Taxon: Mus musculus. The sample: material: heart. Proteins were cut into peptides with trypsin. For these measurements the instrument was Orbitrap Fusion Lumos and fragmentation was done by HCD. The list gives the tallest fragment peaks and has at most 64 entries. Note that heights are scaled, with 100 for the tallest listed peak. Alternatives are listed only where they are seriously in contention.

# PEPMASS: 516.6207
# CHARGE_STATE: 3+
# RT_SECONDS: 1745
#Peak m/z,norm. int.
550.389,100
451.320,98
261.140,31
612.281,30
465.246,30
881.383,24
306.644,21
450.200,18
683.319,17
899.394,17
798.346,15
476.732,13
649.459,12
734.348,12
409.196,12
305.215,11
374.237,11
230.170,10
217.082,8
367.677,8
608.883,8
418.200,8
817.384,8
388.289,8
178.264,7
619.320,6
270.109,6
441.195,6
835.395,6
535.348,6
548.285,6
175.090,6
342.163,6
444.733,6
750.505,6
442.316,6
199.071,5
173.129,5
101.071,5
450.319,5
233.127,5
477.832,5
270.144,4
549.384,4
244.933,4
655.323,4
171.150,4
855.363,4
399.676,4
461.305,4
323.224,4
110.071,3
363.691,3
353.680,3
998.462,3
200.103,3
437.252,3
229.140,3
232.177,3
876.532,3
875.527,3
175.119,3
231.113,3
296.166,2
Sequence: (+304.21)-C(+57.02)M(+15.99)ADTVVK(+304.21)
How sure: 99%
Modifications: a TMTpro tag on the N-terminus, carbamidomethylation on C1, oxidation on M2 and a TMTpro tag on K8
Mass error: +3.8 ppm
Protein: MICOS complex subunit Mic10 (Micos10, Q7TNS2)
Residues: 13-20
Species: Mus musculus
Fragment assignments:
ion	m/z
internal DT-H2O	199.071
internal DT	217.082
intact tag	305.215
a1	437.252
y1	451.320
b1	465.246
b2-CH4SO	548.285
y2	550.389
b2	612.281
b3-CH4SO	619.320
y3	649.459
a3	655.323
b3	683.319
b4-CH4SO	734.348
y4	750.505
b4	798.346
b5-CH4SO	835.395
b5-H2O	881.383
b5	899.394
b6	998.462